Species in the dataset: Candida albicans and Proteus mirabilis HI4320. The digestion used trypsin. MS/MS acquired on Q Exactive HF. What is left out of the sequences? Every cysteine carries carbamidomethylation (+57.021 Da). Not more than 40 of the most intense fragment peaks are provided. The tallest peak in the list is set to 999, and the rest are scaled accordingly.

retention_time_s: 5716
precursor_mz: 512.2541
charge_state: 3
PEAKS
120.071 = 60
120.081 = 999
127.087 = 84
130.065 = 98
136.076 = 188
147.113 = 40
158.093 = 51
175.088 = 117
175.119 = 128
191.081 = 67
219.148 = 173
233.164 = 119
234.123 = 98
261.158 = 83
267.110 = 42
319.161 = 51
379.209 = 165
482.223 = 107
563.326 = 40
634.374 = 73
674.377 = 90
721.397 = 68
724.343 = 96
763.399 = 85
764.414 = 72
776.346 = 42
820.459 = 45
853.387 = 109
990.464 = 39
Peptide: NFIAVHEMVDGFR, good
Precursor mass error: +0.4 ppm
Intensity explained: 55%
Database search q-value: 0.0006
Protein match: DNA protection during starvation protein (dps, B4ESX1)
Species: Proteus mirabilis
Neutral mass: 1533.740 Da
Order not fixed by the main ion series: N1-H6, M8-D10, G11-F12
Marked peaks: 120.081 = immonium F | 158.093 = y(1)-NH3 | 175.119 = y(1) | 233.164 = internal FI-CO | 234.123 = a(2) | 261.158 = internal FI | 267.110 = internal HE | 379.209 = y(3) | 724.343 = y(6) | 853.387 = y(7)